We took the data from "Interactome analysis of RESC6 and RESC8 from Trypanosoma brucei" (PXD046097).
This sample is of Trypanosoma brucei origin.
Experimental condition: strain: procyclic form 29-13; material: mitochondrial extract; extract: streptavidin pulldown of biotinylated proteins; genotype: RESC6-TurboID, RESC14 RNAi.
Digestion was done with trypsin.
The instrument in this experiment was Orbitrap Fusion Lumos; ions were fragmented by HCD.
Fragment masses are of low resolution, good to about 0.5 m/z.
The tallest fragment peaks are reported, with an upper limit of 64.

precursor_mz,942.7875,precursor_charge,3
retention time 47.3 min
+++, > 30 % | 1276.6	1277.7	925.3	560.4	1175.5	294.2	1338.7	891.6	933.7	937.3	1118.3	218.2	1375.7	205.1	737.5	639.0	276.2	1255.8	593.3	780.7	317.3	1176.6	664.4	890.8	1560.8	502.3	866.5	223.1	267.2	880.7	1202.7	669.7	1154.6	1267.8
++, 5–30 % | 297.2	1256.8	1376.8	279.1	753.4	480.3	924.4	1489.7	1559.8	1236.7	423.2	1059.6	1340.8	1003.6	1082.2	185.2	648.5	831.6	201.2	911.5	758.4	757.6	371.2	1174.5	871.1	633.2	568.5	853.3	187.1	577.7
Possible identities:
1) GVHEGLAC(+57.02)QDSIALVTGDHEGAYEVAK | 0.99
Share of listed intensity explained: 58%; Bond coverage: 19 of 26; From protein: Uncharacterized protein (Tb06.5F5.20, Q583S1); Measured neutral mass: 2825.341 Da; Order not fixed by the main ion series: G1-V2, C8-D10, G17-D18, G21-E24
Matched peaks: 201.2 y2-NH3, 218.2 y2, 276.2 b3-H2O, 294.2 b3, 297.2 b6^2+, 317.3 y3, 423.2 b4, 480.3 b5, 502.3 y9^2+, 577.7 b11^2+, 593.3 b6, 639.0 y12^2+, 664.4 b7, 669.7 b13^2+, 737.5 y7, 780.7 y15^2+, 866.5 y8, 880.7 y17^2+, 890.8 y25^3+, 1003.6 y9, 1082.2 y20^2+, 1154.6 b11, 1174.5 y22^2+, 1175.5 y11, 1176.6 y11 iso1, 1202.7 y23^2+, 1255.8 b24^2+, 1276.6 y12, 1277.7 y12 iso1, 1338.7 b13, 1340.8 b26^2+, 1375.7 y13, 1376.8 y13 iso1, 1559.8 y15, 1560.8 y15 iso1